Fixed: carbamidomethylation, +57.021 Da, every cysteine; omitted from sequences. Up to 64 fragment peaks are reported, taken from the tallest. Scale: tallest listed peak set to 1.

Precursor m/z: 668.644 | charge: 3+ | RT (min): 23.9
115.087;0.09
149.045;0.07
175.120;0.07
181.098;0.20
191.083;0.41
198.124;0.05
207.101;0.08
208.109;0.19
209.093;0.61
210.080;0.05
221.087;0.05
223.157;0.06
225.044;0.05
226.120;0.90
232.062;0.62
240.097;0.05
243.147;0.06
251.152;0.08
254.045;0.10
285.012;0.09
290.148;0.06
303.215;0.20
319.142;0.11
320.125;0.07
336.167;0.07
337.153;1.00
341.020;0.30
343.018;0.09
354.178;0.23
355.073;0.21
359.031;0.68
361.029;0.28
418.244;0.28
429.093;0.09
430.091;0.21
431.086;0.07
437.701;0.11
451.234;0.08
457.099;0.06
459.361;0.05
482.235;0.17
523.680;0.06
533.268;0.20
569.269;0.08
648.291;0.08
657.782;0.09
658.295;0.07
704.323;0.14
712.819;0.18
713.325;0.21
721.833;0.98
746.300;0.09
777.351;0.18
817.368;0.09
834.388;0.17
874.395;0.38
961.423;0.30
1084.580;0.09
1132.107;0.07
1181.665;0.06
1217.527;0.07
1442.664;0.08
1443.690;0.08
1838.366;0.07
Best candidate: [-17.0265]-QPQPQPQQQSPEDDDRK
P(correct): 99%
Molecular formula: C82H126N26O33; Matched intensity: 60%; Protein: Basic leucine zipper transcriptional factor ATF-like 3 (BATF3, Q9NR55); Protein positions: 22-38; Measured neutral mass: 2002.910 Da; Order not fixed by the main ion series: Q1-P2, P4-Q5, P6-Q9, R16-K17
Fragment matches:
y2	303.215
y3	418.244
y4	533.268
y5	648.291
y6	777.351
y7	874.395
y7++	437.701
y8	961.423
y12	1442.664
y12++	721.833
y14++	834.388
b2	209.093
b3	337.153
y12-H2O++	712.819
y12-NH3++	713.325
b2-H2O	191.083
b3-H2O	319.142
b3-NH3	320.125
a2	181.098
internal PQ-CO	198.124
internal PQ	226.120
internal QPQ	354.178
internal PQPQ	451.234
internal QPQQ	482.235
internal PQQQS	569.269

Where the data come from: Species: Homo sapiens. Fragmentation method: HCD.